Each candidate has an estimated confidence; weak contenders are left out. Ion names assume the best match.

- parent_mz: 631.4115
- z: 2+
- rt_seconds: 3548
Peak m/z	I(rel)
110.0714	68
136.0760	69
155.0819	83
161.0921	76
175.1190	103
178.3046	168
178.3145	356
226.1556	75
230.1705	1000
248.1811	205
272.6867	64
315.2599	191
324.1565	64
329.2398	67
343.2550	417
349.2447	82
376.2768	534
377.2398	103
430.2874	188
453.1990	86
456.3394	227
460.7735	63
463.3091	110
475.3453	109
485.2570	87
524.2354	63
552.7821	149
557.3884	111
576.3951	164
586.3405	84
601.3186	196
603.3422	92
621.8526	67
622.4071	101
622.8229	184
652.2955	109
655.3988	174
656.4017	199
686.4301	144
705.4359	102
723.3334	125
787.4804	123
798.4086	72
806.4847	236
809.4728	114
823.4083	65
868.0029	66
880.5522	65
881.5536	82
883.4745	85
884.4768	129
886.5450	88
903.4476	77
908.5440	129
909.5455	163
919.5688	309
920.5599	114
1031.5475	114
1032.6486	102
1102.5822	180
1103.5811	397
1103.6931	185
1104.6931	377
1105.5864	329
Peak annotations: 376.28 y1; 475.35 y2; 576.40 y3; 705.44 y4; 806.48 y5; 919.57 y6; 343.26 b1; 456.34 b2; 557.39 b3; 686.43 b4; 787.48 b5; 886.55 b6; 315.26 a1; 622.41 prec-H2O++; 230.17 tag ion
Sequences that fit: {"[TMT6plex]-LLTETVK[TMT6plex]": 0.99}
Mods: a TMT 6/10/11-plex tag on the N-terminus and a TMT 6/10/11-plex tag on K7; Calculated monoisotopic mass: 1260.8059 Da; Intensity explained: 38%; Cleavages seen: 6 of 6; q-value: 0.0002; Observed mass: 1260.808 Da; Order not fixed by the main ion series: none

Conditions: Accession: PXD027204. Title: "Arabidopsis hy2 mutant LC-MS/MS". This sample is of Arabidopsis thaliana origin. Proteins were cut into peptides with trypsin. The fragmentation method was HCD, and the measurements were made on Orbitrap Fusion Lumos.